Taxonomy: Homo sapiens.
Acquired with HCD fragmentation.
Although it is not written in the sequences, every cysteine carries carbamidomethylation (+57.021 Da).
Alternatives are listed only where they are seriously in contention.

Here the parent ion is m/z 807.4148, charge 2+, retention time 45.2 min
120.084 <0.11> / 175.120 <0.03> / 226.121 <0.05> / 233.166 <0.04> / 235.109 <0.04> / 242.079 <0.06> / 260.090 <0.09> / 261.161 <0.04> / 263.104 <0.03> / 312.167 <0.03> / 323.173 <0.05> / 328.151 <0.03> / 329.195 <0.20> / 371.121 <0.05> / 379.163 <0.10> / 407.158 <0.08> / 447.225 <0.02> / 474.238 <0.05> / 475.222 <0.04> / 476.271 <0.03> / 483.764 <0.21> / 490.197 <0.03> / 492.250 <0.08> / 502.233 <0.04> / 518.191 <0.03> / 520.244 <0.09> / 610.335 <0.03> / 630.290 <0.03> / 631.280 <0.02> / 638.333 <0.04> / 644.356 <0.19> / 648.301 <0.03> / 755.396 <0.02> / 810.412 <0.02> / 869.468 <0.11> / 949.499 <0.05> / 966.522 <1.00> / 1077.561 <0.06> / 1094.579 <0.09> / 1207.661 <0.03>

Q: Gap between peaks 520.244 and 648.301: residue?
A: A gap of 128.057 fits glutamine (Q), residue mass 128.059.

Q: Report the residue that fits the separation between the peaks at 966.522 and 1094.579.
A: The difference is 128.057, which corresponds to glutamine (Q), residue mass 128.059.

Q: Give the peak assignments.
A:
966.522: y9
483.764: y9(2+)
329.195: y3
644.356: y6
869.468: y8
120.084: immonium F
379.163: a4
1094.579: y10
520.244: b5
260.090: b3
492.250: a5
407.158: b4
242.079: b3-H2O
1077.561: y10-NH3
323.173: int. QPP
226.121: int. QP
949.499: y9-NH3
261.161: int. FL
233.166: int. FL-CO
638.333: int. PPQPAF
235.109: int. DF-CO
502.233: b5-H2O
648.301: b6
1207.661: y11
312.167: y3-NH3
175.120: y1
630.290: b6-H2O
263.104: int. DF
631.280: b6-NH3

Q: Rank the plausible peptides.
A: {"GSDFLQPPQPAFPGR": "99%"}

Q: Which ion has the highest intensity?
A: m/z 966.522 is identified as y9, representing the last 9 residues (PPQPAFPGR), charge 1+.

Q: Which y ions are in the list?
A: y1, y3, y6, y8, y9, y10 and y11.